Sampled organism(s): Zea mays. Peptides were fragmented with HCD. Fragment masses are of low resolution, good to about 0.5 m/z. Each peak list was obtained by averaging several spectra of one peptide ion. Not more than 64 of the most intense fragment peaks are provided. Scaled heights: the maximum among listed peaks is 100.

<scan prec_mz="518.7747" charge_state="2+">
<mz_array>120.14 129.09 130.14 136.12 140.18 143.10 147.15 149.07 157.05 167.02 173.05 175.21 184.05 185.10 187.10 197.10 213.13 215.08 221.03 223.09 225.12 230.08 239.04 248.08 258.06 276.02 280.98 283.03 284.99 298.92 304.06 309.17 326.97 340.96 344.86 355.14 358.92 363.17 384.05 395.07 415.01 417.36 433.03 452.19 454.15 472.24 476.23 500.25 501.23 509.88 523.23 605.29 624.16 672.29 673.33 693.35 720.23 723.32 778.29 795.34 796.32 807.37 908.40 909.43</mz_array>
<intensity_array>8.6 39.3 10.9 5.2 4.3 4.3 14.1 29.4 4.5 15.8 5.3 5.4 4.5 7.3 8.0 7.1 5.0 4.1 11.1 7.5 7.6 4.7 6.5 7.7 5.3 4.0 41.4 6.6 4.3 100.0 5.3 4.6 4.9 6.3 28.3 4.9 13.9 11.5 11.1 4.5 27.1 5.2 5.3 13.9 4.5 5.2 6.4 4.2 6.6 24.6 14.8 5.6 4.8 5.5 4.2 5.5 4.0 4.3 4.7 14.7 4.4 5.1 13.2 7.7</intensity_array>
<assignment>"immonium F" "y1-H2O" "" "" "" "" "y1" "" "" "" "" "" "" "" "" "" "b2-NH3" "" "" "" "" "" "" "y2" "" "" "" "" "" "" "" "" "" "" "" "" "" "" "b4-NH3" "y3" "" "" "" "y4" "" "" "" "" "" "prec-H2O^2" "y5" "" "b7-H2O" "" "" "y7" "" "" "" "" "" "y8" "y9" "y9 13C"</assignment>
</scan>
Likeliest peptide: QTNGLAGFTK
Estimated probability: 0.99
Mods: none
Chemical formula: C45H73N13O15
Cleavages seen: 8 of 9